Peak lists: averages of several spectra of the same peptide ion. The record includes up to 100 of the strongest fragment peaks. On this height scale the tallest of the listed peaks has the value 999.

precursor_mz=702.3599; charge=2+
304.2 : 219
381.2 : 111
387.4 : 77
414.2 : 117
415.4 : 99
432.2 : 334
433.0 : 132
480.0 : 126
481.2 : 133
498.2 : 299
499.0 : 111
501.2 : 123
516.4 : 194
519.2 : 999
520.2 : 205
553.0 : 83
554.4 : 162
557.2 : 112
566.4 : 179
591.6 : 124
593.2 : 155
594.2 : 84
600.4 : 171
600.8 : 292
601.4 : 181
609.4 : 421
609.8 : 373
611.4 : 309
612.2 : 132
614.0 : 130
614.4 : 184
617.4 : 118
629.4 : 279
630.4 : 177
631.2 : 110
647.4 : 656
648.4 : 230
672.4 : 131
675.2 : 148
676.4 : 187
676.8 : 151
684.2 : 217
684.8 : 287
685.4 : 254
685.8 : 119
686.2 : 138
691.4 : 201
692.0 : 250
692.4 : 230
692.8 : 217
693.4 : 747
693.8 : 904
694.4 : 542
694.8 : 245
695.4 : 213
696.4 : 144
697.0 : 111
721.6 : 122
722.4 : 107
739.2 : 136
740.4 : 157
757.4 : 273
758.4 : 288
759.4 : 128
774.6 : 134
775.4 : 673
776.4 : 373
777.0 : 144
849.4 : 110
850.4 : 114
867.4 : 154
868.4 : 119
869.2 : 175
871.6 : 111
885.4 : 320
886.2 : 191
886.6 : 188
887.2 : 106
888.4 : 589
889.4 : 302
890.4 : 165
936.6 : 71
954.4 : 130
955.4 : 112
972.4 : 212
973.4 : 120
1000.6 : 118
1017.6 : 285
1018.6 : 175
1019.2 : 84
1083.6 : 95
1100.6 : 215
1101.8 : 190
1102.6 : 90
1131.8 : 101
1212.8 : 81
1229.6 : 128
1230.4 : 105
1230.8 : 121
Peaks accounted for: 519.2 y4, 693.8 p-H2O^2, 775.4 y6, 647.4 y5, 888.4 y7, 609.4 y10^2, 776.4 y6 M+1, 432.2 y3, 885.4 b8, 611.4 b6-H2O, 889.4 y7 M+1, 498.2 b5-H2O, 1017.6 y8, 629.4 b6, 757.4 b7, 648.4 y5 M+1, 304.2 y2, 1100.6 b10, 972.4 b9, 520.2 y4 M+1, 516.4 b5, 1018.6 y8 M+1, 740.4 b7-NH3, 867.4 b8-H2O, 1229.6 b11, 501.2 y4-H2O, 973.4 b9 M+1, 414.2 y3-H2O, 1230.4 b11 M+1, 387.4 b4
Candidates:
  SVSLELQQSQER (confident)
Formula: C57H98N18O23 | Theoretical neutral mass: 1402.7052 Da | Intensity explained: 45% | Order not shown by the fragments: S1-V2, S3-L4

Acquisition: Taxon: Danio rerio. For these spectra the fragmentation method was CID. Fragment masses are of low resolution, good to about 0.5 m/z.